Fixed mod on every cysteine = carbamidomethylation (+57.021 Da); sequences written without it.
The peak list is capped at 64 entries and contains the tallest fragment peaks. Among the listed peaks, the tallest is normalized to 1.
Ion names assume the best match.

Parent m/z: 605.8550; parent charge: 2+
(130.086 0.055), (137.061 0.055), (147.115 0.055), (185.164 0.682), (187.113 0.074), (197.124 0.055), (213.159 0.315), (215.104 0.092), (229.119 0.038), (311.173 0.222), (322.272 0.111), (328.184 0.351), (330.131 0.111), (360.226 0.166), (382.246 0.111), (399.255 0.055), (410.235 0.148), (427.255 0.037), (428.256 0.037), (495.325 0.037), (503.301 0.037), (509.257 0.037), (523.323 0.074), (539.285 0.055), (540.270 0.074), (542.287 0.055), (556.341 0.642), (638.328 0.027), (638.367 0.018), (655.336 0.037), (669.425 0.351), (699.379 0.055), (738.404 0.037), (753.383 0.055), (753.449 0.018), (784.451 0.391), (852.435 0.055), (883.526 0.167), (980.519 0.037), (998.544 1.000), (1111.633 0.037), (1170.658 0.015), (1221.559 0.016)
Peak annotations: 147.115 [y1 +K], 360.226 [y3 +NV], 556.341 [y5 +PV], 669.425 [y6 +L], 784.451 [y7 +D], 883.526 [y8 +V], 998.544 [y9 +D], 1111.633 [y10 +I], 213.159 [b2 +VI], 328.184 [b3 +D], 427.255 [b4 +V], 542.287 [b5 +D], 130.086 [y1-NH3], 185.164 [a2], 399.255 [a4], 215.104 [internal DV], 229.119 [internal ID], 311.173 [internal PVN], 330.131 [internal DVD], 410.235 [internal PVNV]
Proposed sequence: VIDVDLPVNVK, high
Formula: C55H95N13O17
Theoretical neutral mass: 1209.6969 Da
Precursor error: -1.2 ppm
Backbone bonds with an ion: 8 of 10
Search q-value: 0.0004
Source protein: Uncharacterized protein LOC101496395 (LOC101496395, A0A1S2XPN6)
Residues: 167-177
Organism: Cicer arietinum

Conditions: The specimen is from Cicer arietinum. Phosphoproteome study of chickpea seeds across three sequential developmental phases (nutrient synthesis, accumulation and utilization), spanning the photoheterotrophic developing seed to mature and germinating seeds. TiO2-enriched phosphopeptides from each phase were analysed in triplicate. Digested with trypsin. Analysis was carried out on TripleTOF 6600.